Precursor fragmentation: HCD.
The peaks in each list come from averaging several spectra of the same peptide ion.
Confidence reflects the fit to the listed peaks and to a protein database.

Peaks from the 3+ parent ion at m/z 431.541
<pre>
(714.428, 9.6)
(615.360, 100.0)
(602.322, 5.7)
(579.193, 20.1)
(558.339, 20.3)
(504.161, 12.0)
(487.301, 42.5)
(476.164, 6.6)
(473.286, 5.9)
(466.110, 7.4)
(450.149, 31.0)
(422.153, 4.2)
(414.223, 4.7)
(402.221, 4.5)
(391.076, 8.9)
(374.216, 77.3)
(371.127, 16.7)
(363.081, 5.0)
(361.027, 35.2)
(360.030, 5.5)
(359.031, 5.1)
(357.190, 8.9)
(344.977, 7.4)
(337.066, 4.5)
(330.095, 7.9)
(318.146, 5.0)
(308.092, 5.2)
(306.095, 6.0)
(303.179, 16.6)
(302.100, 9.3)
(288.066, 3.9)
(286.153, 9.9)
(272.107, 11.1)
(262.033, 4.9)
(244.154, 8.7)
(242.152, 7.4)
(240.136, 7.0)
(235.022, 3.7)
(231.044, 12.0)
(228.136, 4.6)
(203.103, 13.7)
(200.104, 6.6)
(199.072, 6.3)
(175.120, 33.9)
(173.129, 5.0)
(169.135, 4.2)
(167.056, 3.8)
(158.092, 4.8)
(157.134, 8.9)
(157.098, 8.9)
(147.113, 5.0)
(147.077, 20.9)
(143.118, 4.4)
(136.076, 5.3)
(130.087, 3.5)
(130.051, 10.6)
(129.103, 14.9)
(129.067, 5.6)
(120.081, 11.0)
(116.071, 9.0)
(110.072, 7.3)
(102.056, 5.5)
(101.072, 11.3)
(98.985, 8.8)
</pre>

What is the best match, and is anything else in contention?
C[Glutathione]GIVGAIAQR
Reliability: 99%

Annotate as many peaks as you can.
imm(Q) 101.072, int. GA 129.067, int. VG-CO 129.103, int. VG 157.098, y1-NH3 158.092, y1 175.120, int. AQ 200.104, int. VGA 228.136, int. GAI 242.152, y4++ 244.154, y2-NH3 286.153, y2 303.179, y3-NH3 357.190, y3 374.216, b2 466.110, y4 487.301, y5 558.339, b3 579.193, y6 615.360, y7 714.428